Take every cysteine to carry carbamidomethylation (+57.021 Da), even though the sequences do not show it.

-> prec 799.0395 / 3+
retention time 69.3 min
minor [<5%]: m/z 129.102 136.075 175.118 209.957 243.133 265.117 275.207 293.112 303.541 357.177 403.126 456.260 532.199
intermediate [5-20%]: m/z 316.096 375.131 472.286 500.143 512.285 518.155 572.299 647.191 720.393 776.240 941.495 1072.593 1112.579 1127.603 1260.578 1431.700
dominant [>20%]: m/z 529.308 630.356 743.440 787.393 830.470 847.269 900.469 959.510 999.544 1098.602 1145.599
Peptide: [Gln->pyro-Glu]-QGM[Oxidation]SDEEAFKQSVESITGPISR
Match confidence: 0.99
Not ruled out: -
Mods: cyclisation to pyroglutamate on the N-terminus and oxidation on M3
Molecular formula: C100H159N27O39S
Calculated monoisotopic mass: 2394.1009 Da
Precursor mass error: -1.8 ppm
Explained intensity: 65%
Backbone bonds with an ion: 14 of 21
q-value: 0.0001
Source protein: Acetohydroxy-acid reductoisomerase (CHLRE_10g434750v5, A8IAT4)
Protein positions: 297-318
Order not fixed by the main ion series: Q1-M3, F9-Q11, S12-V13, P19-S21
Ions assigned:
630.356: y6
959.510: y9
830.470: y8
529.308: y5
847.269: b8
1145.599: y11
743.440: y7
316.096: b3
776.240: b7
1127.603: y11-H2O
472.286: y4
941.495: y9-H2O
500.143: b5-H2O
518.155: b5
647.191: b6
512.285: y5-NH3
375.131: a4
403.126: b4
175.118: y1

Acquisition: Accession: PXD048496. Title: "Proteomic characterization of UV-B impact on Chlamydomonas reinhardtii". Source organism: Chlamydomonas reinhardtii. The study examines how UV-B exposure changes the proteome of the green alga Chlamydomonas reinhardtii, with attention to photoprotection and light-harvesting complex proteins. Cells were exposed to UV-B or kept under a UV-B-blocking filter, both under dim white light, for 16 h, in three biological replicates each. Sample details: material: cells, membrane-enriched pellet; treatment: control (UV-B blocked); time: 16 h; medium: High Salt Medium. Enzyme used for proteolysis: trypsin. The instrument used was Q Exactive HF.